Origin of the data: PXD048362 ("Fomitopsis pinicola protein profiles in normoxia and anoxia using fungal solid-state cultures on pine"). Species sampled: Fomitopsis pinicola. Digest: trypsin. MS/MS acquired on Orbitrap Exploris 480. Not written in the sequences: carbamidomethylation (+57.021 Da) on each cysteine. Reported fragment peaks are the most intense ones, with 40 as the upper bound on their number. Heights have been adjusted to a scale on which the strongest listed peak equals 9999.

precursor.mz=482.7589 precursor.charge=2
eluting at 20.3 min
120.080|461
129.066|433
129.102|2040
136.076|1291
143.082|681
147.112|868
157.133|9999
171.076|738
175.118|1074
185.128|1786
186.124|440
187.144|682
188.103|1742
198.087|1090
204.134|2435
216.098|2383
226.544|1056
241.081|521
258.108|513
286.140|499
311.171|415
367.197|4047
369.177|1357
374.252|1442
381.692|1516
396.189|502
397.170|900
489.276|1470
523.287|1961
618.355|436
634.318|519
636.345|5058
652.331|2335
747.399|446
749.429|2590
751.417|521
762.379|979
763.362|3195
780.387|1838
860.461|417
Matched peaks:
a2: 157.13
y3: 367.20
y7-NH3: 763.36
y2: 204.13
y6: 652.33
y1-H2O: 129.10
y5: 523.29
y7: 780.39
b2: 185.13
y7-H2O^2: 381.69
immonium Y: 136.08
y7-H2O: 762.38
y1: 147.11
y6-H2O: 634.32
int. QE: 258.11
int. EGV: 286.14
y2-H2O: 186.12
Proposed peptide: AIQEGVYGK
Assignment confidence: confident
Other possibilities: none
Modifications: none; Formula: C43H69N11O14; Theoretical neutral mass: 963.5025 Da; Share of listed intensity explained: 58%; Measured neutral mass: 963.503 Da